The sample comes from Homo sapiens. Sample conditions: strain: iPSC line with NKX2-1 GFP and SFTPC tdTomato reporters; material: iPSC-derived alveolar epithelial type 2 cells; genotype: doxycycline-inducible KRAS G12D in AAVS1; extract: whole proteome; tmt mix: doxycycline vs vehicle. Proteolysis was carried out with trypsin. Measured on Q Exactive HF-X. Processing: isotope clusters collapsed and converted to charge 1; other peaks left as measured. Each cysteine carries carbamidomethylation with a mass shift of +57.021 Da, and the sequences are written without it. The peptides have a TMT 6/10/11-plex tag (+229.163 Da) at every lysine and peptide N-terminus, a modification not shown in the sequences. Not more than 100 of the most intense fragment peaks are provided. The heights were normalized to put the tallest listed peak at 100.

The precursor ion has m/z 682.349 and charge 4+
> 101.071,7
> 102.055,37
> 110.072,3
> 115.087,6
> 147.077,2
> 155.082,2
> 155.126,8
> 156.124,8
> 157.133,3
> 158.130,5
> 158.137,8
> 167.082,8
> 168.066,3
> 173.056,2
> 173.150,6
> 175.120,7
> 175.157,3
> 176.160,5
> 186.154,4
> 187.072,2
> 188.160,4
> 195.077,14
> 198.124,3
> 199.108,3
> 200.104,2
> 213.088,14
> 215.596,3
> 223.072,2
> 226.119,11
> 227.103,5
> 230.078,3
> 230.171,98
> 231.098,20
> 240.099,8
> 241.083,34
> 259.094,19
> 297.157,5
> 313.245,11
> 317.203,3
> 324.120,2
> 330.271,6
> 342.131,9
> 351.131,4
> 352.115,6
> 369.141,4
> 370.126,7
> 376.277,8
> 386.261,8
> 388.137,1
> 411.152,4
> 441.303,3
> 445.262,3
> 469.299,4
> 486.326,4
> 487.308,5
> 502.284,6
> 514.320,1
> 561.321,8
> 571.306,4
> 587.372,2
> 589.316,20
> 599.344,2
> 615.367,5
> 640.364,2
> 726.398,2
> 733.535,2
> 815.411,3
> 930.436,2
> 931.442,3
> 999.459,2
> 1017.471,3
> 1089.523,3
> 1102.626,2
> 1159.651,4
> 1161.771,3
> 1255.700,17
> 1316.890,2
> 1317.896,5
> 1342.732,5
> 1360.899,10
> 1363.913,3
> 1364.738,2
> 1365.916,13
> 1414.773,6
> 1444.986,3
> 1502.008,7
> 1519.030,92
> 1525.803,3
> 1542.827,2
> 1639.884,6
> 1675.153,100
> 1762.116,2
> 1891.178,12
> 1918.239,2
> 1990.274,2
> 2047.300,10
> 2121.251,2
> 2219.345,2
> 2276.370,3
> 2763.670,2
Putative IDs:
#1 SQGSPEDSAPQASPGPSKQQER (fairly confident, 90%)
PTMs: only the fixed ones
Formula: C107[13C]8H186N32[15N]2O42
Monoisotopic mass: 2725.3673 Da
Matched intensity: 26%
Cleavages seen: 10 of 21
Species: Homo sapiens
Fragment annotation: {"y1": 175.120, "y9": 1255.700, "y10": 1342.732, "b1": 317.203, "b2": 445.262, "b3": 502.284, "b4": 589.316, "b6": 815.411, "b7": 930.436, "b8": 1017.471, "b4-H2O": 571.306, "b8-H2O": 999.459, "a4": 561.321, "immonium Q": 101.071, "immonium E": 102.055, "cleaved tag": 230.171}